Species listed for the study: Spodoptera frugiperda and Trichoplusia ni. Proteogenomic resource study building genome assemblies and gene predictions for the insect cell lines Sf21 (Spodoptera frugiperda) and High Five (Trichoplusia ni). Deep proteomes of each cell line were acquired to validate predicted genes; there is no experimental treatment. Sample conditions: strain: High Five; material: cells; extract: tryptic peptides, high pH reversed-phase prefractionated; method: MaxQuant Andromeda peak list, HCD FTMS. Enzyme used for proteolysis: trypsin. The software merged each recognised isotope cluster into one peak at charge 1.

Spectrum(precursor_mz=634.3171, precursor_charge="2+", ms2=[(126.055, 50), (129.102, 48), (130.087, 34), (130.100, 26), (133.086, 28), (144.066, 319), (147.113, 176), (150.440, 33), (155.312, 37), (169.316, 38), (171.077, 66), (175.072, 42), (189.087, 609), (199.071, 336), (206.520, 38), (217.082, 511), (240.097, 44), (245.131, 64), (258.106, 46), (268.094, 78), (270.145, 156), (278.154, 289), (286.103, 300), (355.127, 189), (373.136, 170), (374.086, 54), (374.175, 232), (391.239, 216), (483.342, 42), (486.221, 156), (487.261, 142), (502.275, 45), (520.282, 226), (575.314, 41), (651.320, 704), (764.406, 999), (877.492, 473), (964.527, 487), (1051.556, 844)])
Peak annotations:
147.11 y1 +K
278.15 y2 +M
391.24 y3 +L
520.28 y4 +E
651.32 y5 +M
764.41 y6 +I
877.49 y7 +L
964.53 y8 +S
1051.56 y9 +S
217.08 b2 +DT
129.10 y1-H2O
130.09 y1-NH3
502.28 y4-H2O
199.07 b2-H2O
286.10 b3-H2O
373.14 b4-H2O
486.22 b5-H2O
189.09 a2
175.07 SS internal
245.13 IM internal
374.18 IME internal
487.26 LIME internal
Suggested sequence: DTSSLIMELMK
ID confidence: confident, 99%
Chemical formula: C53H94N12O19S2
Theoretical neutral mass: 1266.6200 Da
Mass error: -0.2 ppm
Bonds covered: 9 of 10
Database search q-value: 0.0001
Observed mass: 1266.620 Da
Residues the ladder does not order: D1-T2